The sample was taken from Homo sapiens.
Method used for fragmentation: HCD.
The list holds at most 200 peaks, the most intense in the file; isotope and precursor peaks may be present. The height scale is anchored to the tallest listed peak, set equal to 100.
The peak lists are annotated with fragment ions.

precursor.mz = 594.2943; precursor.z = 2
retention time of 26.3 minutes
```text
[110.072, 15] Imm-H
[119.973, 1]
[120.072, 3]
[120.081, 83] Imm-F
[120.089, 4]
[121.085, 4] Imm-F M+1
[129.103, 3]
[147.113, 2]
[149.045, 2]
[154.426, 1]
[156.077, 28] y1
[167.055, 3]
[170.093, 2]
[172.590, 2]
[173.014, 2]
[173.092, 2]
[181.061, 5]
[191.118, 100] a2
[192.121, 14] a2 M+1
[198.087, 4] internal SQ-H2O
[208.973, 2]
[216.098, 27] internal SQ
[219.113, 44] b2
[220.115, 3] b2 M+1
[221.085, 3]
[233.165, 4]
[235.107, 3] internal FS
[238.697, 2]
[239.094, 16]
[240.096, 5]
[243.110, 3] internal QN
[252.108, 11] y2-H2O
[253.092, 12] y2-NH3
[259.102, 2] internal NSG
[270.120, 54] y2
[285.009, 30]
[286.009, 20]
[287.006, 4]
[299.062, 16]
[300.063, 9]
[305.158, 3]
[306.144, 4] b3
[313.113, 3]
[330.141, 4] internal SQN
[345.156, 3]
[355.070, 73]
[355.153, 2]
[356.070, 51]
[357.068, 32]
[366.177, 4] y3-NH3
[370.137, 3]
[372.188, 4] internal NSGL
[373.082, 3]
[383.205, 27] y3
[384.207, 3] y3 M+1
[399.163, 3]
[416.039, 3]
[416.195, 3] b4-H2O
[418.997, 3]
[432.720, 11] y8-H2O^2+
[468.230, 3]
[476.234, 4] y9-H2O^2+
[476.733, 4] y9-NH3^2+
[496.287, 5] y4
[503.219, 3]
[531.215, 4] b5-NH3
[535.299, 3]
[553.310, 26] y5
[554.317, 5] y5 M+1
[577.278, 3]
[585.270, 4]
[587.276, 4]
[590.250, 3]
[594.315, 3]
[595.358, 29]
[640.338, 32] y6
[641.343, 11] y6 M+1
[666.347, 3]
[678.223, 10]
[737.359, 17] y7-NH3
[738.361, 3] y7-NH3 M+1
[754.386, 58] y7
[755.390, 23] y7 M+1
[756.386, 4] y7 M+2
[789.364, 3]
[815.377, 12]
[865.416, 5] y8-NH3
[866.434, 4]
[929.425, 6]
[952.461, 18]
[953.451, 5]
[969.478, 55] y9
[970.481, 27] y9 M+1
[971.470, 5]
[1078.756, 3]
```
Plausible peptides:
1) AFSQNSGLINH (very strong, 99%)
PTMs: none; Formula: C51H78N16O17; Calculated monoisotopic mass: 1186.5731 Da; Species: Homo sapiens; Order not shown by the fragments: A1-F2